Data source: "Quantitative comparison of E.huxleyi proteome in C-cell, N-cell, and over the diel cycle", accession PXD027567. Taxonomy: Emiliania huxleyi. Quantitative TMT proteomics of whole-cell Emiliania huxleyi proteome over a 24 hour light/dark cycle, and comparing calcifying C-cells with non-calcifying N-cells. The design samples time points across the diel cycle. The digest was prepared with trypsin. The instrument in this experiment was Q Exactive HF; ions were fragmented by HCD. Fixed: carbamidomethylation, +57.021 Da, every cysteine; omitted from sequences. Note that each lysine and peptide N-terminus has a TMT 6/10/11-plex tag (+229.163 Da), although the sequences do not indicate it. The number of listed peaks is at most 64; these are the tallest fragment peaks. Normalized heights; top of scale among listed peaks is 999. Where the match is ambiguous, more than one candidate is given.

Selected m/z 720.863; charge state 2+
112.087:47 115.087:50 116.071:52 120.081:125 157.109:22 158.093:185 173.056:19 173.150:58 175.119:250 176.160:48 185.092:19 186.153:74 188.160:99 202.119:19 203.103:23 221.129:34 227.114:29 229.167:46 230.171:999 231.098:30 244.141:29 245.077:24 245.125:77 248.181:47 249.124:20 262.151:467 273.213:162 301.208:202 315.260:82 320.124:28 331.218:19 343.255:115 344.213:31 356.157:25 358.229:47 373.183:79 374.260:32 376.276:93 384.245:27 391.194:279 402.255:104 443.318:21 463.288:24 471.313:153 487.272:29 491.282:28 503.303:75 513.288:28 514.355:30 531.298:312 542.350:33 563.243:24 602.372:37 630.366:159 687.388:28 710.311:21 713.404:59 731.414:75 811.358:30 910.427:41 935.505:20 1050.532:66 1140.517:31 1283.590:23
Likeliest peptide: ATEVTFGDESR
ID confidence: confident, 99%
Could also be: none found
Mods: only the fixed ones | Elemental formula: C58[13C]4H98N15[15N]O23 | Neutral mass: 1439.711 Da
Matched peaks:
y1 175.119
y2 262.151
y3 391.194
y5 563.243
y6 710.311
y7 811.358
y8 910.427
y10 1140.517
b1 301.208
b2 402.255
b3 531.298
b4 630.366
b5 731.414
b7 935.505
b8 1050.532
y1-H2O 157.109
y1-NH3 158.093
y2-H2O 244.141
y2-NH3 245.125
y3-H2O 373.183
b2-H2O 384.245
b3-H2O 513.288
b5-H2O 713.404
a1 273.213
a2 374.260
a3 503.303
a4 602.372
GD internal 173.056
TE-CO internal 203.103
TF-CO internal 221.129
TE internal 231.098
DE internal 245.077
TF internal 249.124
FGD internal 320.124
imm R-NH3 112.087
imm F 120.081
whole tag 230.171